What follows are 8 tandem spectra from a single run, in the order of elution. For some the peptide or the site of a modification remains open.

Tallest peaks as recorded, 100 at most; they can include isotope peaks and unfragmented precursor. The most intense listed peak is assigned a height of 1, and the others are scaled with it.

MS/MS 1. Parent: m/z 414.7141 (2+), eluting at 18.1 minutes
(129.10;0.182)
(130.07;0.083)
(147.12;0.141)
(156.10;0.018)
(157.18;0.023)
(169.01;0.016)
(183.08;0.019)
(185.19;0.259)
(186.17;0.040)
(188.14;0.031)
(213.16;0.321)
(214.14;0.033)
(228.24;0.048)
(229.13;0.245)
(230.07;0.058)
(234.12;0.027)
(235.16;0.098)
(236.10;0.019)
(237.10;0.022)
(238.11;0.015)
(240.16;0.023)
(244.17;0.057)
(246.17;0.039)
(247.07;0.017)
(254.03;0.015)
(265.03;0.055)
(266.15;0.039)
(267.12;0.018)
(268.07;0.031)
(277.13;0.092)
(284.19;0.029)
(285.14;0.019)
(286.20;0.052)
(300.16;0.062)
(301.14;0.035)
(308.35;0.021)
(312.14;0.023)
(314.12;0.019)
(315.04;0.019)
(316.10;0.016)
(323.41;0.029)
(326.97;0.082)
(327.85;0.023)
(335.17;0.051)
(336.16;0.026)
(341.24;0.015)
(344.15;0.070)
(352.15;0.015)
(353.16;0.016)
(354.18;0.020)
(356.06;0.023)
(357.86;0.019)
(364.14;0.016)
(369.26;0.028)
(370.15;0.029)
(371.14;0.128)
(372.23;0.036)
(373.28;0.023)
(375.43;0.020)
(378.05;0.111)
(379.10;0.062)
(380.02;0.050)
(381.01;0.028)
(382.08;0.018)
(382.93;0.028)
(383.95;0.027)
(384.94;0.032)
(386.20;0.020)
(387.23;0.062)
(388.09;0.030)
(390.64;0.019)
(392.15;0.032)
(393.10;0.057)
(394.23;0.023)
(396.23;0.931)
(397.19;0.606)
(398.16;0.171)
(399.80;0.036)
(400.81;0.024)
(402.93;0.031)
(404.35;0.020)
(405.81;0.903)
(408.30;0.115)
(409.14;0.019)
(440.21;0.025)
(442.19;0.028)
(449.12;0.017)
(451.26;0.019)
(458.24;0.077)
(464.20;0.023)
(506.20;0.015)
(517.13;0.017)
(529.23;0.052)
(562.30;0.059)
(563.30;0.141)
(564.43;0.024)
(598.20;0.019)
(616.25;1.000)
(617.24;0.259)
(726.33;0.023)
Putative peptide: LVSSAGTGH
Posterior probability: 0.99
Other possibilities: nothing close
PTMs: none | Formula: C34H57N11O13 | Precursor mass error: -0.1 ppm | Matched intensity: 39% | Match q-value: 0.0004 | Measured neutral mass: 827.414 Da
Annotated peaks: {"185.19": "a2", "213.16": "b2 or y2", "300.16": "b3", "369.26": "b4-H2O", "371.14": "y4", "372.23": "y4 isotope", "387.23": "b4", "405.81": "prec-H2O^2", "440.21": "b5-H2O", "442.19": "y5", "458.24": "b5", "529.23": "y6", "616.25": "y7", "617.24": "y7 isotope"}

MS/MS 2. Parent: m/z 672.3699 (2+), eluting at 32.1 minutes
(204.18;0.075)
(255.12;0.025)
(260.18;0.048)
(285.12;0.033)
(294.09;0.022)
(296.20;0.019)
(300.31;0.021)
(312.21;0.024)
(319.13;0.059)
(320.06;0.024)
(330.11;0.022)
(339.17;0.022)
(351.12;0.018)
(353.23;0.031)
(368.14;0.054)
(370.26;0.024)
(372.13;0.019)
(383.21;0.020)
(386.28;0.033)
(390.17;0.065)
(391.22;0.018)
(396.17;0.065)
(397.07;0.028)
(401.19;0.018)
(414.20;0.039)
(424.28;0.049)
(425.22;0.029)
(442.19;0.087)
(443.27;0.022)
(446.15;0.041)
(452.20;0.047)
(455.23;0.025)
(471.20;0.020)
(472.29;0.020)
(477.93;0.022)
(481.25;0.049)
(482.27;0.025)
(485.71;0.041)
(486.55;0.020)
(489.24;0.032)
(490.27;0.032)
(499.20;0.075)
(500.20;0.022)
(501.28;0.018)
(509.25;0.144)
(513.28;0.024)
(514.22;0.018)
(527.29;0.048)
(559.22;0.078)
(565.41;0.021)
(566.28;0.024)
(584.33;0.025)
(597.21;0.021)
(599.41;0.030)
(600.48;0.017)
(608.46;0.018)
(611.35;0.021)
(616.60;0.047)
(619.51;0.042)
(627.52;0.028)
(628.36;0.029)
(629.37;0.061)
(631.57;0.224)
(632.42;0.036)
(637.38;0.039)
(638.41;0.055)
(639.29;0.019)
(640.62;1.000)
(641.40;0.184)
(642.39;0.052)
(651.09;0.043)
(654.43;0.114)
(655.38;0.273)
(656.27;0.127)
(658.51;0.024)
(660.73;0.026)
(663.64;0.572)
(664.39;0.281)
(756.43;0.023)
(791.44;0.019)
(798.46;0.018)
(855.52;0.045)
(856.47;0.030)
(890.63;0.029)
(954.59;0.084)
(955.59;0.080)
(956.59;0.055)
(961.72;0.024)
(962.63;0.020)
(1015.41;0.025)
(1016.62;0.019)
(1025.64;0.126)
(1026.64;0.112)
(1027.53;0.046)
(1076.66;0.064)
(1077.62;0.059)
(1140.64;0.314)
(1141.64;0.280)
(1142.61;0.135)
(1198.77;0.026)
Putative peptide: LM[Oxidation]ERPIVVAN[Deamidated]GK
Posterior probability: 0.98
Other possibilities: nothing close
PTMs: oxidation on M2 and deamidation on N10 | Formula: C58H102N16O18S | Precursor mass error: -2.0 ppm | Matched intensity: 24% | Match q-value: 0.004 | Measured neutral mass: 1342.725 Da
Annotated peaks: {"204.18": "y2", "319.13": "y3", "472.29": "y5-NH3", "489.24": "y5", "663.64": "prec-H2O^2", "756.43": "b6", "855.52": "b7", "856.47": "b7 isotope", "954.59": "y9 or b8", "1025.64": "b9", "1140.64": "b10", "1141.64": "b10 isotope"}

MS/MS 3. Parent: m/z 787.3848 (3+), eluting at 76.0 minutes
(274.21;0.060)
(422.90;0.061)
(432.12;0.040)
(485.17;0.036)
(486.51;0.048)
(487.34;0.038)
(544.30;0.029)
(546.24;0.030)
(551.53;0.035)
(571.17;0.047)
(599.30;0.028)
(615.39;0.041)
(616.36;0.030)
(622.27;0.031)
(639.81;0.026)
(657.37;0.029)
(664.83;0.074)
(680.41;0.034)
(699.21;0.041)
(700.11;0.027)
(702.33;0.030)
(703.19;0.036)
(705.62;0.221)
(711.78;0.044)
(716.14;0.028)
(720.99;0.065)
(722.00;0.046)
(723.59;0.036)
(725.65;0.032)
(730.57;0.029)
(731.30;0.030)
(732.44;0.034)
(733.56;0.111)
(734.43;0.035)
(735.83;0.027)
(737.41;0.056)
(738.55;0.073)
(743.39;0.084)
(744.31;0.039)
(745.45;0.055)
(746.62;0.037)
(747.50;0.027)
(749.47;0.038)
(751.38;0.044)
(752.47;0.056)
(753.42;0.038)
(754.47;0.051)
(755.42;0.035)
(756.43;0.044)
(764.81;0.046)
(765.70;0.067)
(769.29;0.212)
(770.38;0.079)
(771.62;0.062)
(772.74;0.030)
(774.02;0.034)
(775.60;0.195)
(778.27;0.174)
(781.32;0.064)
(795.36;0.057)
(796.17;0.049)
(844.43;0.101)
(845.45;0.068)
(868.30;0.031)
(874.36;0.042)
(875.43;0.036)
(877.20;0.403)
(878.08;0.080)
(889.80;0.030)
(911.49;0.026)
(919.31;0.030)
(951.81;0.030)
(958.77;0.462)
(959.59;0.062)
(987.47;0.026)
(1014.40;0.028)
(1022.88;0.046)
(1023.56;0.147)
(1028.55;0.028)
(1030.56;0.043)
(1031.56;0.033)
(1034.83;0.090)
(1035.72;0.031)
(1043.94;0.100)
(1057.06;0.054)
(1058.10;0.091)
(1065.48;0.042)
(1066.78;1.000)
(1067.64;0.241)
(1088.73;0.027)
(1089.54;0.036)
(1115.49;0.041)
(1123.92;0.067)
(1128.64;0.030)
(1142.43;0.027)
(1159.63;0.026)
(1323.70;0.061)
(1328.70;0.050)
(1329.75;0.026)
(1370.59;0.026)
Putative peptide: LNSEYYNFNLEKPPFNDVR picked at isotope +1
Posterior probability: 0.98
Other possibilities: nothing close
PTMs: none | Formula: C108H155N27O33 | Matched intensity: 34% | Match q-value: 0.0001 | Measured neutral mass: 2359.133 Da (M+1 peak)
Annotated peaks: {"274.21": "y2", "743.39": "y18-H2O^3", "844.43": "y7", "845.45": "y7 isotope", "877.20": "y14^2", "958.77": "y15^2", "1034.83": "b17-H2O^2 or b17-NH3^2", "1043.94": "b17^2", "1066.78": "y17^2", "1328.70": "y11", "1329.75": "y11 isotope"}

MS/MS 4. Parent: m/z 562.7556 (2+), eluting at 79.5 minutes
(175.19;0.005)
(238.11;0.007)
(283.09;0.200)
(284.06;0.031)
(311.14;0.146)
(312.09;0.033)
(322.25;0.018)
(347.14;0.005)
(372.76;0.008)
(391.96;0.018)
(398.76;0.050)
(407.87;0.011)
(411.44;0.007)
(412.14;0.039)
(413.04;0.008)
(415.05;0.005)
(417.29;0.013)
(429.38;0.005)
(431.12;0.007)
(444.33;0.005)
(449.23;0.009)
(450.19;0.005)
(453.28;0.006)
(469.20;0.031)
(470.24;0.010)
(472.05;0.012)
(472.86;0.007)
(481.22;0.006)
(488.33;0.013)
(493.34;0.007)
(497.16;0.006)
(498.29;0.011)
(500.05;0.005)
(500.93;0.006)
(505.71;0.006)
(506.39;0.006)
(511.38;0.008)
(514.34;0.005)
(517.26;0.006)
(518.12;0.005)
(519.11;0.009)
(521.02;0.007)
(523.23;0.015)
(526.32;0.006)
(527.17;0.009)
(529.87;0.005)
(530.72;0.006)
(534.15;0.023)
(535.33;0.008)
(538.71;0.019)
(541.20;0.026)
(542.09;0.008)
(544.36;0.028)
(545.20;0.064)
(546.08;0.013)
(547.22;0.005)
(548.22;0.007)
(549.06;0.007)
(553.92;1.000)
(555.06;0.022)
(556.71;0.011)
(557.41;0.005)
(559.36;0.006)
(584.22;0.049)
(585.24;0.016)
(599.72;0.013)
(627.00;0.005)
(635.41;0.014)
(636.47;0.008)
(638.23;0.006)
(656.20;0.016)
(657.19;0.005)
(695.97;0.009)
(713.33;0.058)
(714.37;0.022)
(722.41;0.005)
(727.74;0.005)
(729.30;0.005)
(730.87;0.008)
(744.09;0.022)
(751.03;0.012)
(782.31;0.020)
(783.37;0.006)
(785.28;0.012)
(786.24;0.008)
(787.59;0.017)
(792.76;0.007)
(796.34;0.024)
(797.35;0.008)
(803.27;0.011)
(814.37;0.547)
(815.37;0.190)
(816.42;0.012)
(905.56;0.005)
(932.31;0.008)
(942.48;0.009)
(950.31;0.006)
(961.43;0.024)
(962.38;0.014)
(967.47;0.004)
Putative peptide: YFTEDFFR
Posterior probability: 0.99
Other possibilities: nothing close
PTMs: none | Formula: C55H69N11O15 | Precursor mass error: -0.7 ppm | Matched intensity: 74% | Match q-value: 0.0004 | Measured neutral mass: 1123.497 Da
Annotated peaks: {"283.09": "a2", "311.14": "b2", "398.76": "y6-H2O^2", "412.14": "b3", "413.04": "b3 isotope", "469.20": "y3", "470.24": "y3 isotope", "541.20": "b4", "542.09": "b4 isotope", "553.92": "prec-H2O^2", "584.22": "y4", "585.24": "y4 isotope", "713.33": "y5", "714.37": "y5 isotope", "796.34": "y6-H2O", "814.37": "y6", "815.37": "y6 isotope", "961.43": "y7", "962.38": "y7 isotope"}

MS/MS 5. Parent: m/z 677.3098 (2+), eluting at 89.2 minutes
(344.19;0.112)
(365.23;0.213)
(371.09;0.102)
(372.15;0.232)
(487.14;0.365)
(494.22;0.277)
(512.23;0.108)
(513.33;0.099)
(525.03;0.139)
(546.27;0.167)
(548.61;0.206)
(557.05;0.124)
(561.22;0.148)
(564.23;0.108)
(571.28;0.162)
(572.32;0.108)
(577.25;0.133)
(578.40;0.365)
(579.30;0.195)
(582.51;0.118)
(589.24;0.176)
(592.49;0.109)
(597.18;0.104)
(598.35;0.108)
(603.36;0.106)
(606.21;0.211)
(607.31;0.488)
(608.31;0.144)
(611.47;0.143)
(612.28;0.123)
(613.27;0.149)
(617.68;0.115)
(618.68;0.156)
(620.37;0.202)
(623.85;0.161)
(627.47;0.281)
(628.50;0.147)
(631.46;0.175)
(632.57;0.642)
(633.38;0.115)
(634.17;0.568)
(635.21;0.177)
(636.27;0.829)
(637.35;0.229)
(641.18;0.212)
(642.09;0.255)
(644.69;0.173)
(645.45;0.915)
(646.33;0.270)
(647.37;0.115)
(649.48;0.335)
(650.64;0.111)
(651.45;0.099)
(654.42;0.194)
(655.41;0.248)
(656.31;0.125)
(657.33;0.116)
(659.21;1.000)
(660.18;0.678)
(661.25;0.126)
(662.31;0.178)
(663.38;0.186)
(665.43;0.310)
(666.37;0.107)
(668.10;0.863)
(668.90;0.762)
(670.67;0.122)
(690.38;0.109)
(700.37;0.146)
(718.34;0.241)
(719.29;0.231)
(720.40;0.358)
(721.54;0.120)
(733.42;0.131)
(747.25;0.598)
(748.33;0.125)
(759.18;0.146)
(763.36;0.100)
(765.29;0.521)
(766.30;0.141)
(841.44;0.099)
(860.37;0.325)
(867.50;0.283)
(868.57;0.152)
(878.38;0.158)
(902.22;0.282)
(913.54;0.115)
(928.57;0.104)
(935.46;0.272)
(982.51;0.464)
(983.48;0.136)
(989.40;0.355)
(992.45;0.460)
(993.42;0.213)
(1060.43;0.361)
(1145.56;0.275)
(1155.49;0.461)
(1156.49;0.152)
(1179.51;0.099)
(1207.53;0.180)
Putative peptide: PTYGGLEGGAM[Oxidation]ER
Posterior probability: 0.99
Other possibilities: nothing close
PTMs: oxidation on M11 | Formula: C56H88N16O21S | Precursor mass error: +1.5 ppm | Matched intensity: 23% | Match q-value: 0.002 | Measured neutral mass: 1352.605 Da
Annotated peaks: {"344.19": "b3-H2O", "571.28": "b6-H2O", "578.40": "y11^2", "589.24": "b6", "636.27": "y6", "637.35": "y6 isotope", "668.10": "prec-H2O^2", "700.37": "b7-H2O", "718.34": "b7", "765.29": "y7", "766.30": "y7 isotope", "878.38": "y8", "935.46": "y9", "992.45": "y10", "993.42": "y10 isotope", "1155.49": "y11", "1156.49": "y11 isotope", "1179.51": "b12"}

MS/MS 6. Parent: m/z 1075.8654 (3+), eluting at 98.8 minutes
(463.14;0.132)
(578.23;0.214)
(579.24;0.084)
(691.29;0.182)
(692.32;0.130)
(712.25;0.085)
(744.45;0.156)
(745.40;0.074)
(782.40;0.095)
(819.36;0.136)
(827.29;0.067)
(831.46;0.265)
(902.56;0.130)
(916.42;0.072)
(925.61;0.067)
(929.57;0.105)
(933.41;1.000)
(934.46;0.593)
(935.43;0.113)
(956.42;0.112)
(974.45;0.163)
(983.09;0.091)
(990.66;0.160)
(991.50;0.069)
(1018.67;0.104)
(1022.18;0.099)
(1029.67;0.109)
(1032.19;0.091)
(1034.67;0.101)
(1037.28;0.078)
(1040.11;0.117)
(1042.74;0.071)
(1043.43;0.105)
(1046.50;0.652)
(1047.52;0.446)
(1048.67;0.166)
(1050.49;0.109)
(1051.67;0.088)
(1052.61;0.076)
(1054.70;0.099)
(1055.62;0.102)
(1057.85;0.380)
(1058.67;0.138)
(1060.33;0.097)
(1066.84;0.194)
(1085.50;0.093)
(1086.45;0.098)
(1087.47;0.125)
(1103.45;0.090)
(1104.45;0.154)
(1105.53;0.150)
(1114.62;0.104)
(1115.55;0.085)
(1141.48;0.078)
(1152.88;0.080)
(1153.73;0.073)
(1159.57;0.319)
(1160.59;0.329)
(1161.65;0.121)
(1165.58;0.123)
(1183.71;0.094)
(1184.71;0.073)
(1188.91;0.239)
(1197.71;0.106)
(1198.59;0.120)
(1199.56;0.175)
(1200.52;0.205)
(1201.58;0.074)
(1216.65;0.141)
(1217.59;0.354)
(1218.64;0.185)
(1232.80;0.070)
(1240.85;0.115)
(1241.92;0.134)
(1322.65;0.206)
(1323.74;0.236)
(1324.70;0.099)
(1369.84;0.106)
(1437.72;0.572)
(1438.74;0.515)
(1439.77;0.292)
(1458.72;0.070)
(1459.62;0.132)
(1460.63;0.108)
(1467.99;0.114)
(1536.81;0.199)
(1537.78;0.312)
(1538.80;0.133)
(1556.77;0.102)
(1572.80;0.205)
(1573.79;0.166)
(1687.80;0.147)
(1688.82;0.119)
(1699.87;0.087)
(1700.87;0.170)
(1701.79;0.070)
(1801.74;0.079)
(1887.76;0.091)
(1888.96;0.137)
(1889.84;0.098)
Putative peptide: M[Oxidation]DPARDTVLVENTPIDYLDFASPVSGLGSK picked at isotope +2
Posterior probability: 0.45
Other possibilities: M[Oxidation]DPARDTVLVEN[Deamidated]TPIDYLDFASPVSGLGSK picked at isotope +1 (0.35)
The 1 Da shift has two readings: isotope or deamidation.
Measured neutral mass: 3224.574 Da (M+2 peak)
Annotated peaks for the first candidate: {"744.45": "y8", "745.40": "y8 isotope", "831.46": "y9", "902.56": "y10", "974.45": "b17^2", "1046.50": "y20-H2O^2", "1055.62": "y20^2", "1114.62": "b10", "1115.55": "b10 isotope", "1240.85": "b22^2", "1458.72": "b13", "1537.78": "b14-H2O"}

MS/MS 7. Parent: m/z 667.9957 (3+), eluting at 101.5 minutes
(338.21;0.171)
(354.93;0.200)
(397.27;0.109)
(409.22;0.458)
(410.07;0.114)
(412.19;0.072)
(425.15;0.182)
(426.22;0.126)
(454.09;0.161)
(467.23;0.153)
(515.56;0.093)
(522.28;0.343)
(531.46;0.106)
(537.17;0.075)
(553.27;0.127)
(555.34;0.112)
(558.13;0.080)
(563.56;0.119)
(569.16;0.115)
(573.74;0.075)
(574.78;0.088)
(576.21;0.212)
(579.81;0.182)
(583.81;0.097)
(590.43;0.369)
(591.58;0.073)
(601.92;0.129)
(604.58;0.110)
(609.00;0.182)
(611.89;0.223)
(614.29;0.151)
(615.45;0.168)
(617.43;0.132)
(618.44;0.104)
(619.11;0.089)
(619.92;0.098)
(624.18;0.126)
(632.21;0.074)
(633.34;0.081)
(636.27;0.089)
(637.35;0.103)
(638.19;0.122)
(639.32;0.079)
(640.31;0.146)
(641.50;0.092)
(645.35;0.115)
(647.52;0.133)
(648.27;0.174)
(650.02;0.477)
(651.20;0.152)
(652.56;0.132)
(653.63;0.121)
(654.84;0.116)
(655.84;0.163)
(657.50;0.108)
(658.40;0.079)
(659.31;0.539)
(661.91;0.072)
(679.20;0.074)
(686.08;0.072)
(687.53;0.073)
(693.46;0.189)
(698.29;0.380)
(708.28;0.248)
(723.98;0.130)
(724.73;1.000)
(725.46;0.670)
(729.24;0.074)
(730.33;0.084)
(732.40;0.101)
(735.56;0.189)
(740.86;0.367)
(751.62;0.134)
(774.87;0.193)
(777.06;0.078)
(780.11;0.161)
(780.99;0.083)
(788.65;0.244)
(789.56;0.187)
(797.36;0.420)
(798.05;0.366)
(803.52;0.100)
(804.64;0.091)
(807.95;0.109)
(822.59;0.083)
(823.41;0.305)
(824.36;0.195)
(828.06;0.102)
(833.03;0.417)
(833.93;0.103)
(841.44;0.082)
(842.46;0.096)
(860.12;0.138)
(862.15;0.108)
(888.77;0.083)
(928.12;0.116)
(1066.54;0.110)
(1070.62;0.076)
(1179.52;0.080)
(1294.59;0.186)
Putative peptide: LAVGLYDGM[Dioxidation]NLDWLAYR
Posterior probability: 0.85
Other possibilities: nothing close
PTMs: dioxidation on M9 | Formula: C91H136N22O27S | Precursor mass error: -0.7 ppm | Matched intensity: 28% | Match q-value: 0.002 | Measured neutral mass: 2000.965 Da
Annotated peaks: {"338.21": "y2", "409.22": "y3", "410.07": "y3 isotope", "412.19": "y6^2", "522.28": "y4", "590.43": "b11^2", "617.43": "b6", "636.27": "y10^2", "693.46": "y11^2", "708.28": "y5", "732.40": "b7", "740.86": "b13^2", "774.87": "y12^2", "797.36": "b14^2", "823.41": "y6", "824.36": "y6 isotope", "833.03": "b15^2", "860.12": "y14^2", "1066.54": "b10", "1179.52": "b11", "1294.59": "b12"}

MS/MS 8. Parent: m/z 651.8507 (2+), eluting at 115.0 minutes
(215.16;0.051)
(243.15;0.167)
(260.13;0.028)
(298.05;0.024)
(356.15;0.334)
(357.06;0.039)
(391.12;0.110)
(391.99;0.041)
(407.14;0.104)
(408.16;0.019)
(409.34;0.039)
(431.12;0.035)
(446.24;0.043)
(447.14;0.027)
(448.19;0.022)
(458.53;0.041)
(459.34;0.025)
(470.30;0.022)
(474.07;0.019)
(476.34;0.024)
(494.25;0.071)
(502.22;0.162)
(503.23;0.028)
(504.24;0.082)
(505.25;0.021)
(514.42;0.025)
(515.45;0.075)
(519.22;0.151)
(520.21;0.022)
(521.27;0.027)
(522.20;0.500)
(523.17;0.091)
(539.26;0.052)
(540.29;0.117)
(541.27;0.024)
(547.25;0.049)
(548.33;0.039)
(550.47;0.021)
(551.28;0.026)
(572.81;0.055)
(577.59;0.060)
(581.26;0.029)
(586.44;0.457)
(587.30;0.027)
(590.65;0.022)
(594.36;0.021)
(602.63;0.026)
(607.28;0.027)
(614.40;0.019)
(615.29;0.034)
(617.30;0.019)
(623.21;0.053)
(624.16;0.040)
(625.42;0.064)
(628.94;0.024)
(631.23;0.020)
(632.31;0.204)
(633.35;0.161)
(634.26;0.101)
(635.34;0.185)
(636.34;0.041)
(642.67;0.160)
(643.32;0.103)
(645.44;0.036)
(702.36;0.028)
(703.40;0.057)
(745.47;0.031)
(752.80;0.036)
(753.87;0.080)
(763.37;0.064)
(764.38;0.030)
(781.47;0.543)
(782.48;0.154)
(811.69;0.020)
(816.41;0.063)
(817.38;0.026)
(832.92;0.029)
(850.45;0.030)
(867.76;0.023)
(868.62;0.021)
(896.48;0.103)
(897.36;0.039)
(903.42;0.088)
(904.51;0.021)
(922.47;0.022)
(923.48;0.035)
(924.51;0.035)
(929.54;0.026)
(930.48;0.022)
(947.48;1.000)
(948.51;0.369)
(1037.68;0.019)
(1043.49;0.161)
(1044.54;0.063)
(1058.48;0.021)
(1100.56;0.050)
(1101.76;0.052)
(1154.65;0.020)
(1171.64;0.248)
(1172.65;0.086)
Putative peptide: LELPSLQDFGAL
Posterior probability: 0.99
Other possibilities: nothing close
PTMs: none | Formula: C60H95N13O19 | Precursor mass error: +0.1 ppm | Matched intensity: 60% | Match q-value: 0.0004 | Measured neutral mass: 1301.687 Da
Annotated peaks: {"215.16": "a2", "243.15": "b2", "260.13": "y3", "356.15": "b3", "357.06": "b3 isotope", "407.14": "y4", "408.16": "y4 isotope", "504.24": "y5-H2O", "522.20": "y5", "523.17": "y5 isotope", "540.29": "b5", "541.27": "b5 isotope", "625.42": "a6", "632.31": "y6-H2O", "635.34": "b6-H2O", "636.34": "b6-H2O isotope", "642.67": "prec-H2O^2", "745.47": "y7-H2O", "781.47": "b7", "782.48": "b7 isotope", "850.45": "y8", "896.48": "b8", "897.36": "b8 isotope", "929.54": "y9-H2O", "947.48": "y9", "948.51": "y9 isotope", "1043.49": "b9", "1044.54": "b9 isotope", "1100.56": "b10", "1154.65": "b11-NH3", "1171.64": "b11", "1172.65": "b11 isotope"}

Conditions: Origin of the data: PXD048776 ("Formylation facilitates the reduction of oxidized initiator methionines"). The sample material stems from Escherichia coli. For digestion, trypsin was used. Peptides were fragmented with CID. Fragment masses are of low resolution, good to about 0.5 m/z.